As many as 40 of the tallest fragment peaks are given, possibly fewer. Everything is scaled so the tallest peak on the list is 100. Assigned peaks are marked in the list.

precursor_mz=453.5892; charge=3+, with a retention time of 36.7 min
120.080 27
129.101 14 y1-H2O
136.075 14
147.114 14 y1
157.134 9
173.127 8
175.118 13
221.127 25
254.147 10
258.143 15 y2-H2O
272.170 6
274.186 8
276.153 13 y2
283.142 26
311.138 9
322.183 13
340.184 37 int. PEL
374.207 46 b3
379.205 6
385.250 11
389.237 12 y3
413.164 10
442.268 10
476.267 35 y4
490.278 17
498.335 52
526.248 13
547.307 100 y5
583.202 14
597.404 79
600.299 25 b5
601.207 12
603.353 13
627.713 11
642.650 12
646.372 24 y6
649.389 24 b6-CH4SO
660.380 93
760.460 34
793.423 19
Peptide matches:
* LLM(ox)PELVASIEK [confident, 99%]
Mods: oxidation on M3
Share of listed intensity explained: 38%
Bonds covered: 8 of 11
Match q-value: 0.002
Protein match: Malate dehydrogenase (PPAR00522_LOCUS17819, A0A6U0Y689)
Location: 316-327
Residues whose order the peaks leave open: L1-M3, P4-E5

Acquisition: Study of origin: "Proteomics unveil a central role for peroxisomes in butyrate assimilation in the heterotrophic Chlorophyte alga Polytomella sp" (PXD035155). The sample comes from Polytomella sp. SAG 198.80. The sample: strain: SAG 198.80; material: cells; medium: HAP medium with acetate (1 gC/L); time: exponential growth phase. The digestion used trypsin. Spectrometer: Q Exactive HF.